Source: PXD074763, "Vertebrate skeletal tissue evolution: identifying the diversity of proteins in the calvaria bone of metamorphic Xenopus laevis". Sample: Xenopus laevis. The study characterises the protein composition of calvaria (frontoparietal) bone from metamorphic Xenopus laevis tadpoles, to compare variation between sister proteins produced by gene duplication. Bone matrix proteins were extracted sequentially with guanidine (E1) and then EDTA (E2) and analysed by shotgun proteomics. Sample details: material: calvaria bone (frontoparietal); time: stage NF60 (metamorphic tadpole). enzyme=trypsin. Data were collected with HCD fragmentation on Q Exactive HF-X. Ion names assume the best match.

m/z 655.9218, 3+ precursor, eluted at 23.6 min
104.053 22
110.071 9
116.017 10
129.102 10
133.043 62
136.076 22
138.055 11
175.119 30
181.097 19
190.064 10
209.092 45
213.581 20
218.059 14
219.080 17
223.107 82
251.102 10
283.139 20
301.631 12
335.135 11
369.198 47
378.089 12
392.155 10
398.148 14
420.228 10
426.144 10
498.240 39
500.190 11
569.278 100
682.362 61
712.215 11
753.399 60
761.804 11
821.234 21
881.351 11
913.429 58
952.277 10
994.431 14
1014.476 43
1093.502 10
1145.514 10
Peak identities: [(175.119, "y1 +R"), (369.198, "y3 +GH"), (498.240, "y4 +E"), (569.278, "y5 +A"), (682.362, "y6 +L"), (753.399, "y7 +A"), (913.429, "y8 +C[Carbamidomethyl]"), (1014.476, "y9 +T"), (1145.514, "y10 +M"), (761.804, "y13^2+ +GC[Carbamidomethyl]C[Carbamidomethyl]"), (821.234, "b7"), (952.277, "b8 +M"), (209.092, "b2-H2O"), (426.144, "b4-H2O"), (190.064, "internal-GC[Carbamidomethyl]-CO"), (218.059, "internal-GC[Carbamidomethyl]"), (378.089, "internal-C[Carbamidomethyl]GC[Carbamidomethyl]"), (104.053, "immonium M"), (110.071, "immonium H"), (133.043, "immonium C(cam)")]
Best match: EPGC[Carbamidomethyl]GC[Carbamidomethyl]C[Carbamidomethyl]MTC[Carbamidomethyl]ALAEGHR 0.99
Formula: C74H120N26O27S5; Error: +0.8 ppm; Matched intensity: 67%; Bonds covered: 10 of 16; Observed mass: 1964.744 Da; Residues whose order the peaks leave open: E1-C4, G5-C7, G15-H16